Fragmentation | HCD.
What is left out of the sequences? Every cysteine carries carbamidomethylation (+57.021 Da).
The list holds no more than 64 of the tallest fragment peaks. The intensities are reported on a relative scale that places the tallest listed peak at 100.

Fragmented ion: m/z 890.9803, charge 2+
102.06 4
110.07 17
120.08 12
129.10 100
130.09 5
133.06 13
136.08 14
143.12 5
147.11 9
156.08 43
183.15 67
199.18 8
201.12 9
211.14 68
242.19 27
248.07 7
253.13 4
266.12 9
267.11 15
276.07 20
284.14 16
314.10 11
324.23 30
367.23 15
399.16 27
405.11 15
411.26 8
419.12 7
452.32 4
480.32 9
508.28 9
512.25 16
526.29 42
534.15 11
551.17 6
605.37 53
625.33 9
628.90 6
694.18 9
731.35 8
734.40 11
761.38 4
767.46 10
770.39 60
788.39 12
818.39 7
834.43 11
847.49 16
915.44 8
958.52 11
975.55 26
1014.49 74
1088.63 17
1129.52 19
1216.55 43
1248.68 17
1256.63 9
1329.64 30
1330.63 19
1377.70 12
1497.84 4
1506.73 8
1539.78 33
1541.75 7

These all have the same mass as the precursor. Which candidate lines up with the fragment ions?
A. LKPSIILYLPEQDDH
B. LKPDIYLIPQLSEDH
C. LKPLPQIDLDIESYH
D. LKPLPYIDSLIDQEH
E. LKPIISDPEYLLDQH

Answer: E
b and y ion matches: 6 for A, 5 for B, 7 for C, 7 for D and 17 for E.

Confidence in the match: very strong, 99%
Assigned peaks: 102.06 = Imm-E, 110.07 = Imm-H, 136.08 = Imm-Y, 156.08 = y1, 183.15 = internal-PI-CO, 201.12 = internal-IS, 211.14 = internal-PI, 242.19 = b2, 266.12 = y2-H2O, 267.11 = y2-NH3, 284.14 = y2, 324.23 = internal-PII, 399.16 = y3, 411.26 = internal-PIIS, 452.32 = b4, 512.25 = y4, 526.29 = internal-PIISD, 625.33 = y5, 761.38 = y13-H2O^2, 767.46 = b7, 770.39 = y13^2, 788.39 = y6, 834.43 = y14^2, 847.49 = b8-NH3, 975.55 = b9-H2O, 1014.49 = y8, 1129.52 = y9, 1216.55 = y10, 1329.64 = y11, 1497.84 = b13, 1539.78 = y13